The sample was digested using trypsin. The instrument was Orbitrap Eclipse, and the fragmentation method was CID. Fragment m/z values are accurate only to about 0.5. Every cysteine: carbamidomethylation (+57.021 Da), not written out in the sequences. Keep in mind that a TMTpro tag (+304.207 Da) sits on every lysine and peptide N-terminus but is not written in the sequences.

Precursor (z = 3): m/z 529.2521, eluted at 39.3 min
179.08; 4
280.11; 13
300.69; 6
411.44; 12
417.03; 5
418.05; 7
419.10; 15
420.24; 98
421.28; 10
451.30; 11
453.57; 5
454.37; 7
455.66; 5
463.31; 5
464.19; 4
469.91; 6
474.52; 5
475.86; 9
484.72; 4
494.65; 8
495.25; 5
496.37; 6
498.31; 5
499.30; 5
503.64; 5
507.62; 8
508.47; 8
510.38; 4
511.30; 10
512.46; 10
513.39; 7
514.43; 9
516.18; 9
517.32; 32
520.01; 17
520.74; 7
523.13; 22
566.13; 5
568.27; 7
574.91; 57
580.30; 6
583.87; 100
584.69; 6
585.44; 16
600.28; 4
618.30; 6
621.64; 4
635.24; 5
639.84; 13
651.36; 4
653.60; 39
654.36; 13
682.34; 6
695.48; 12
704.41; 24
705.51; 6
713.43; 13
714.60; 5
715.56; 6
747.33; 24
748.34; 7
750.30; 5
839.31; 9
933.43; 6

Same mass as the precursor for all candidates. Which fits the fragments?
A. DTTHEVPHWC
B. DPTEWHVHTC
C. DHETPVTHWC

Select B (DPTEWHVHTC). Number of matched b and y ions: 5 for A, 15 for B and 4 for C.

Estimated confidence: 99%
Fragment matches:
- 179.08: y1
- 280.11: y2
- 411.44: y6-H2O^2
- 420.24: b1 or y6^2
- 475.86: y7-H2O^2
- 484.72: y7^2
- 498.31: y4-H2O
- 516.18: y4
- 517.32: b2
- 574.91: y9-H2O^2
- 583.87: y9^2
- 585.44: b7^2
- 618.30: b3
- 635.24: y5-H2O
- 653.60: b8^2
- 695.48: b9-H2O^2
- 704.41: b9^2
- 747.33: b4
- 748.34: b4 isotope
- 839.31: y6
- 933.43: b5